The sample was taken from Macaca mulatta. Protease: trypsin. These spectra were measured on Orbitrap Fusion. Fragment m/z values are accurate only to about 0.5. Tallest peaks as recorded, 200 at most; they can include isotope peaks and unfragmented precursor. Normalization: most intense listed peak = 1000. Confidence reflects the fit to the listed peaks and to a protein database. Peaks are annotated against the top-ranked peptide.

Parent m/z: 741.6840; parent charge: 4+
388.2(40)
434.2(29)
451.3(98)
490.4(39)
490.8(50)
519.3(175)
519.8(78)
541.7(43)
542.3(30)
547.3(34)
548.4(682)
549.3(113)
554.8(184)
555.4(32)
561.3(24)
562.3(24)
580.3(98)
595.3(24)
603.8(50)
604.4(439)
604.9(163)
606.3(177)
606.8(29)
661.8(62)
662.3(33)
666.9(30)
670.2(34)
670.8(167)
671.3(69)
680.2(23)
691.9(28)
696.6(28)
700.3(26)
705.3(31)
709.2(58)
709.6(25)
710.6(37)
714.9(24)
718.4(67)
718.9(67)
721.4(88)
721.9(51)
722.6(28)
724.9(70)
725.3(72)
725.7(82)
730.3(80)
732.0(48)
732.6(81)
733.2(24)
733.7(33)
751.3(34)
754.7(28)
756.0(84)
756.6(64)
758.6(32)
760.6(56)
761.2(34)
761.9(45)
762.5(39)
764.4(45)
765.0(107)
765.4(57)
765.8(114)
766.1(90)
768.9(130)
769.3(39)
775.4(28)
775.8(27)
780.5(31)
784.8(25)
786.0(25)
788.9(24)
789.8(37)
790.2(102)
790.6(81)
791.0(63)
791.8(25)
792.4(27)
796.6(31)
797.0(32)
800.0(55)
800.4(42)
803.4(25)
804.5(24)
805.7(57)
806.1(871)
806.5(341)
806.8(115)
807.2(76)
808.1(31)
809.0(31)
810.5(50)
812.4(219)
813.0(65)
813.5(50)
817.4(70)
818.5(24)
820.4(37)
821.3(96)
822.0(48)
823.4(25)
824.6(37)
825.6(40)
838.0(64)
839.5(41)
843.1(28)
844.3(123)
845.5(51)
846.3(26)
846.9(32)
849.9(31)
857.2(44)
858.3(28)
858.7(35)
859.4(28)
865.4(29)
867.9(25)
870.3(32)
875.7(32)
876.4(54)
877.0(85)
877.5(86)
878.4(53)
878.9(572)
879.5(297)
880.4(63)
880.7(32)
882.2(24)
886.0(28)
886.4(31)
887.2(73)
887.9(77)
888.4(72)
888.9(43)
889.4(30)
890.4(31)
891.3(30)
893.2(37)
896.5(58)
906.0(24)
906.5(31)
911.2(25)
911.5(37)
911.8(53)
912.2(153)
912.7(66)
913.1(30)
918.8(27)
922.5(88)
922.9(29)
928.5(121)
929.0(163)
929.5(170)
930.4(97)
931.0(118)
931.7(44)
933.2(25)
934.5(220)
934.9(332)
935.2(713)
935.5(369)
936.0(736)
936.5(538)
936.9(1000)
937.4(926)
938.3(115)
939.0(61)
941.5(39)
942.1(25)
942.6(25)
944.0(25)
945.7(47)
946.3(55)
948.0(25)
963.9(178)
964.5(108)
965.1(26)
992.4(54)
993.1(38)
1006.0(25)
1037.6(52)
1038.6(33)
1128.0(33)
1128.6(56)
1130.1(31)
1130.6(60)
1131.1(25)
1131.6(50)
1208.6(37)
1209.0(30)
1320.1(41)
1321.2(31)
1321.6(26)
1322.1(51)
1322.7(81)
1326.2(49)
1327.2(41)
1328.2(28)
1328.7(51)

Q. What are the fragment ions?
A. 451.3 y1 | 548.4 y2 | 604.4 y6++ | 877.0 y11++ | 844.3 y15+++ | 606.3 b5++ | 670.8 b6++ | 721.4 b7++ | 765.0 b8++ | 821.3 b9++ | 878.9 b10++ | 929.0 b11++ | 963.9 b12++ | 806.1 b14+++ | 935.5 b3-H2O | 756.0 b8-H2O++ | 812.4 y10++ or b9-H2O++ | 1322.7 y7 or b6-H2O | 549.3 y2 isotope

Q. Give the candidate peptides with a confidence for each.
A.
1. [+304.2071]-ESK[+304.2071]EEETSIDVAGK[+304.2071]PK[+304.2071]: 99%

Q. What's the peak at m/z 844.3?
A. It is y15+++ at m/z 844.3: the last 15 residues (SKEEETSIDVAGKPK), charge 3+.

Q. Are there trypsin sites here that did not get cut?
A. 1, after K3.